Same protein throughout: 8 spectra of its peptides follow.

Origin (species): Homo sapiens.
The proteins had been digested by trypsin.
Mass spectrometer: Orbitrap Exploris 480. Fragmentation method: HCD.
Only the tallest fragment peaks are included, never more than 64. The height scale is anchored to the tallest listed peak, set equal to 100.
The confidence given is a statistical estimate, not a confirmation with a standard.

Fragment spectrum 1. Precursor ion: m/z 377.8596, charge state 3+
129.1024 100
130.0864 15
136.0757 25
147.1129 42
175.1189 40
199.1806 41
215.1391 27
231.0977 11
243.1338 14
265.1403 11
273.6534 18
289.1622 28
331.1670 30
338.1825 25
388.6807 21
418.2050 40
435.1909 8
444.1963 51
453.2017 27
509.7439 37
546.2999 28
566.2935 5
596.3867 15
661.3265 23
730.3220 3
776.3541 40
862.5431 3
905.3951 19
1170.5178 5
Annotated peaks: y1 +R 175.1189, y2 +N 289.1622, y3 +E 418.2050, y4 +K 546.2999, y4²⁺ 273.6534, y5 +D 661.3265, y5²⁺ 331.1670, y6 +D 776.3541, y6²⁺ 388.6807, y7 +E 905.3951, y7²⁺ 453.2017, y8²⁺ +L 509.7439, y4-NH3²⁺ 265.1403, y7-H2O²⁺ 444.1963, a2 199.1806, LE-CO internal 215.1391, LE internal 243.1338
Best match: LLEDDKENR - almost certain

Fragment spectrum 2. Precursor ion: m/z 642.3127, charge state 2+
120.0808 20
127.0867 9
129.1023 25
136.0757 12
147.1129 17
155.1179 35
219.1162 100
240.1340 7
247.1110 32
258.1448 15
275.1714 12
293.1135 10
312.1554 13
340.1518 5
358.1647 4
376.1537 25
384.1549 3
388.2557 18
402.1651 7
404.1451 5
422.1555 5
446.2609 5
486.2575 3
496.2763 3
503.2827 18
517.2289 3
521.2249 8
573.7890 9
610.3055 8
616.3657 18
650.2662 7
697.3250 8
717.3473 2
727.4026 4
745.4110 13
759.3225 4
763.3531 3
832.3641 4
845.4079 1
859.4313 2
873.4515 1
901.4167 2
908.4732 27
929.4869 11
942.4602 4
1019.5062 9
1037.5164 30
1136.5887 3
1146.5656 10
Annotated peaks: y1 +K 147.1129, y2 +Q 275.1714, y3 +L 388.2557, y4 +D 503.2827, y5 +I 616.3657, y6 +E 745.4110, y7 +Y 908.4732, y8 +E 1037.5164, y9 +V 1136.5887, b2 +M[Oxidation]V 247.1110, b3 +E 376.1537, y1-H2O 129.1023, y2-NH3 258.1448, y4-NH3 486.2575, y6-H2O 727.4026, y8-H2O 1019.5062, b3-CH4SO 312.1554, b6-CH4SO 717.3473, a2 219.1162, EY internal 293.1135, EYE-H2O internal 404.1451, EYE internal 422.1555, VEYE internal 521.2249, immonium Y 136.0757
Best match: M[Oxidation]VEYEIDLQK - almost certain

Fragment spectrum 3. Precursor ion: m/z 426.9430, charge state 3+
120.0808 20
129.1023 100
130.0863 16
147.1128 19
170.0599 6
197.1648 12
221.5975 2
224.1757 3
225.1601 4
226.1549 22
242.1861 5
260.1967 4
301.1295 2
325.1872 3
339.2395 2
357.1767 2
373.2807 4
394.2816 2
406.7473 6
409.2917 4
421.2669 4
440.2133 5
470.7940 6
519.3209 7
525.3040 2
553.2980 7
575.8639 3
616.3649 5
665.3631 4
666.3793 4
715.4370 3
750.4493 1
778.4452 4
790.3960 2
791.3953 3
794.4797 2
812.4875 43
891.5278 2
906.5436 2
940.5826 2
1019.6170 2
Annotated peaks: y1 +K 147.1128, y2 +I 260.1967, y3 +L 373.2807, y5 +QD 616.3649, y6 +V 715.4370, y7 +P 812.4875, y7²⁺ 406.7473, y8 +K 940.5826, y8²⁺ 470.7940, y9²⁺ +P 519.3209, y10²⁺ +L 575.8639, b2 +KL 242.1861, b3 +P 339.2395, b8 906.5436, b9 +L 1019.6170, y1-H2O 129.1023, y1-NH3 130.0863, y7-H2O 794.4797, b2-H2O 224.1757, b2-NH3 225.1601, prec-NH3³⁺ 421.2669, PVQ internal 325.1872, QDL internal 357.1767, PVQD internal 440.2133, PVQDL internal 553.2980, PKPVQD internal 665.3631, PVQDLI internal 666.3793
Best match: KLPKPVQDLIK - almost certain

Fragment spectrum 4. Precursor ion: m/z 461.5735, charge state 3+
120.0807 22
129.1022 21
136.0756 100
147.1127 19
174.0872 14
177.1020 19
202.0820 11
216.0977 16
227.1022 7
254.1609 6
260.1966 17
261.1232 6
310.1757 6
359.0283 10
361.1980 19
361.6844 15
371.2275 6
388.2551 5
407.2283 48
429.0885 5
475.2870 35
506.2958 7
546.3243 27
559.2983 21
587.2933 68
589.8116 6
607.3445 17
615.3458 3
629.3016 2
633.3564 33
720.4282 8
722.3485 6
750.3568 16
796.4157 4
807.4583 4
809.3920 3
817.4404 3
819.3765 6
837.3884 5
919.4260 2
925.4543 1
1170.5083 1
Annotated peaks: y1 +K 147.1127, y2 +L 260.1966, y3 +Q 388.2551, y4 +S 475.2870, y5 +A 546.3243, y6 +S 633.3564, y7 +Y 796.4157, y8 +E 925.4543, y10²⁺ +RP 589.8116, b3 +GFR 361.1980, b5 +PE 587.2933, b6 +Y 750.3568, b7 +S 837.3884, y1-H2O 129.1022, y3-NH3 371.2275, y6-H2O 615.3458, b7-H2O 819.3765, a2 177.1020, a5 559.2983, a7 809.3920, SQ internal 216.0977, PE internal 227.1022, RP internal 254.1609, immonium F 120.0807, immonium Y 136.0756
Best match: GFRPEYSASQLK - almost certain

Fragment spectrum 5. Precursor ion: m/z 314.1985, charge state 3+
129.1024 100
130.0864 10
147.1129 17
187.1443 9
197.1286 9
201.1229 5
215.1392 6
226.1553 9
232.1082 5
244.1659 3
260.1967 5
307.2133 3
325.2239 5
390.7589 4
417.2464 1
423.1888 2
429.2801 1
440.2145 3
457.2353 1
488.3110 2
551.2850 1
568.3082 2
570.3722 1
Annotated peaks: y1 +K 147.1129, y2 +I 260.1967, y3²⁺ +L 187.1443, y4 +D 488.3110, b2 +KP 226.1553, b3 +V 325.2239, b5 +QD 568.3082, y1-H2O 129.1024, y1-NH3 130.0864, b3-H2O 307.2133, b5-NH3 551.2850, PVQD internal 440.2145
Best match: KPVQDLIK - almost certain

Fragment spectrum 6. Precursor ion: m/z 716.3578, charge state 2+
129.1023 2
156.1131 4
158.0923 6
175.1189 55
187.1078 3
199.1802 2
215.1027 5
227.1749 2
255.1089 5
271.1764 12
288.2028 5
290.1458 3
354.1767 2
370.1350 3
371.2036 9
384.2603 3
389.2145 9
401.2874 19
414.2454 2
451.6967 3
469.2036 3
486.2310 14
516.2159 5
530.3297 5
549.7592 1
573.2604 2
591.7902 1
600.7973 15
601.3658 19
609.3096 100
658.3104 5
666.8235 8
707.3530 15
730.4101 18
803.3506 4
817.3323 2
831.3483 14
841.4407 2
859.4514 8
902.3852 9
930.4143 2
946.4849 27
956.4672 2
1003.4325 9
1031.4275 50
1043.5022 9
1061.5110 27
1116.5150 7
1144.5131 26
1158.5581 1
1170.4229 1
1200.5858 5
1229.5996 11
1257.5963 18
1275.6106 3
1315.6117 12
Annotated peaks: y1 +R 175.1189, y2 +I 288.2028, y3 +I 401.2874, y4 +E 530.3297, y5 +A 601.3658, y6 +E 730.4101, y7 +E 859.4514, y8 +S 946.4849, y9 +D 1061.5110, y10²⁺ +R 609.3096, y11²⁺ +D 666.8235, b2 +VD 215.1027, b3 +R 371.2036, b4 +D 486.2310, b5 +S 573.2604, b7 +EE 831.3483, b8 +A 902.3852, b8²⁺ 451.6967, b9 +E 1031.4275, b9²⁺ 516.2159, b10 +I 1144.5131, b11 +I 1257.5963, y1-NH3 158.0923, y2-NH3 271.1764, y3-NH3 384.2603, y7-H2O 841.4407, y9-H2O 1043.5022, y10-NH3 1200.5858, y10-NH3²⁺ 600.7973, y11-NH3 1315.6117, y11-NH3²⁺ 658.3104, b3-NH3 354.1767, b4-NH3 469.2036, a2 187.1078, a7 803.3506, a9 1003.4325, a10 1116.5150, a11 1229.5996, prec-H2O²⁺ 707.3530, II-CO internal 199.1802, II internal 227.1749
Best match: VDRDSEEAEIIR - almost certain

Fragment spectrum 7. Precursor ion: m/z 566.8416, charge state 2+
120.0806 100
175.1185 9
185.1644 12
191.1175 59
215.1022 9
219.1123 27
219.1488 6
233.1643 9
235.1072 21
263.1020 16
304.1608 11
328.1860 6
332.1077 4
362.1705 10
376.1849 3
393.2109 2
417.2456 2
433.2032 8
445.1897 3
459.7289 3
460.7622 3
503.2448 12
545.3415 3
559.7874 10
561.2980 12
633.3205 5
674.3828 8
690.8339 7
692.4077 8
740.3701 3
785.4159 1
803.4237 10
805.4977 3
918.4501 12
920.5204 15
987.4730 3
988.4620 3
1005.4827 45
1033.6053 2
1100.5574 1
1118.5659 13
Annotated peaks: y1 +R 175.1185, y2 +E 304.1608, y3 +I 417.2456, y4 +K 545.3415, y5 +F 692.4077, y6 +I 805.4977, y7 +D 920.5204, y7²⁺ 460.7622, y8 +I 1033.6053, b3 +VID 328.1860, a2 185.1644, DIF internal 376.1849, immonium F 120.0806
Best match: VIDIFKIER - almost certain

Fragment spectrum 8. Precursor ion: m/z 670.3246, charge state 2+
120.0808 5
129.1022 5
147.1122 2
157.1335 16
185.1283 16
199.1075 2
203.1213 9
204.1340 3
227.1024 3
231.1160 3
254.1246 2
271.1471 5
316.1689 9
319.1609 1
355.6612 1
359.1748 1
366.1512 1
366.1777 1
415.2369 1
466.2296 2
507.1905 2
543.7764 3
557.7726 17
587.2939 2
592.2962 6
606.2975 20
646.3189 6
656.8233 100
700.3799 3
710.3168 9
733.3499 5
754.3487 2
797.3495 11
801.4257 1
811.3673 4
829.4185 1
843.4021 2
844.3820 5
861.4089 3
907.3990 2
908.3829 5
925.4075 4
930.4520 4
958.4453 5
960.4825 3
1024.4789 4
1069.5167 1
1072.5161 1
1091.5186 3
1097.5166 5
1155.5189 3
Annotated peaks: y1 +K 147.1122, y2 +G 204.1340, y3 +D 319.1609, y4 +F 466.2296, y6 +PM[Oxidation] 710.3168, y6²⁺ 355.6612, y7 +S 797.3495, y8 +Q 925.4075, y9 +V 1024.4789, y10 +M 1155.5189, b2 +AI 185.1283, b3 +M 316.1689, b4 +V 415.2369, y1-H2O 129.1022, y6-CH4SO 646.3189, y7-CH4SO 733.3499, y8-CH4SO 861.4089, y8-H2O 907.3990, y8-NH3 908.3829, y9-CH4SO 960.4825, y10-CH4SO 1091.5186, b10-CH4SO 1072.5161, a2 157.1335, MVQ internal 359.1748, PM[Oxidation]FD internal 507.1905, immonium F 120.0808
Best match: AIMVQSPM[Oxidation]FDGK - almost certain

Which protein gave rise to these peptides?
Poly [ADP-ribose] polymerase 1 (PARP1, P09874).

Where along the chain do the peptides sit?
AIMVQSPMFDGK (36-47), GFRPEYSASQLK (171-182), LLEDDKENR (574-582), KLPKPVQDLIK (664-674), KPVQDLIK (667-674), MVEYEIDLQK (686-695), VDRDSEEAEIIR (804-815), VIDIFKIER (833-841).

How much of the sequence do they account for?
The protein has 1014 residues and they cover 75 of them (7%).